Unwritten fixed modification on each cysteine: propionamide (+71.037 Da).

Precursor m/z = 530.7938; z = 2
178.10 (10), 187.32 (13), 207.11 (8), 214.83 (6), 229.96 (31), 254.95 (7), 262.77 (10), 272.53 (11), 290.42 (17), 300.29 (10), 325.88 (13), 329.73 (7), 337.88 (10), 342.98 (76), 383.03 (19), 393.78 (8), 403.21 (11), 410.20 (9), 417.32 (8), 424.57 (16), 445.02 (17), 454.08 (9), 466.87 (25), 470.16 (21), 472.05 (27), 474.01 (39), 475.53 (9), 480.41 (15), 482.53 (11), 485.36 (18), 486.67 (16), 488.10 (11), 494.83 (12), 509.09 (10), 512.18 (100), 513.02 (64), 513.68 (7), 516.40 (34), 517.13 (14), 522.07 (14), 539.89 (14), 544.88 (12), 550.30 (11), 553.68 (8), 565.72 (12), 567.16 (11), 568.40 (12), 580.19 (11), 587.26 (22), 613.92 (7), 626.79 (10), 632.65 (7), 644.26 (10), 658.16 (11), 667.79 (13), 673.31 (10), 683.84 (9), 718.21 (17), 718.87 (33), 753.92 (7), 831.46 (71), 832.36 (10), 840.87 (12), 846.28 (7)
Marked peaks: b2 at 229.96; b3 at 342.98; y3 at 403.21; b4 at 474.01; y8 2+ at 480.41; y4 at 516.40; y5 at 587.26; b6 at 658.16; y6 at 718.21; y7 at 831.46; y7 13C at 832.36
Plausible peptides:
1. TQLMAILDR (99%)
Molecular formula: C45H81N13O14S
Backbone bonds with an ion: 6 of 8
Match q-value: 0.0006
Protein's organism: Desulfovibrio falkowii
Stretches of unproven order: L7-R9

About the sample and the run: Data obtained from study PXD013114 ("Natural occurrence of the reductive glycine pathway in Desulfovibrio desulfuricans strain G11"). The sample is from Desulfovibrio falkowii. Peptides were produced with trypsin as the protease. Fragmentation by CID; spectra measured on LTQ Orbitrap. Fragment m/z values are accurate only to about 0.5.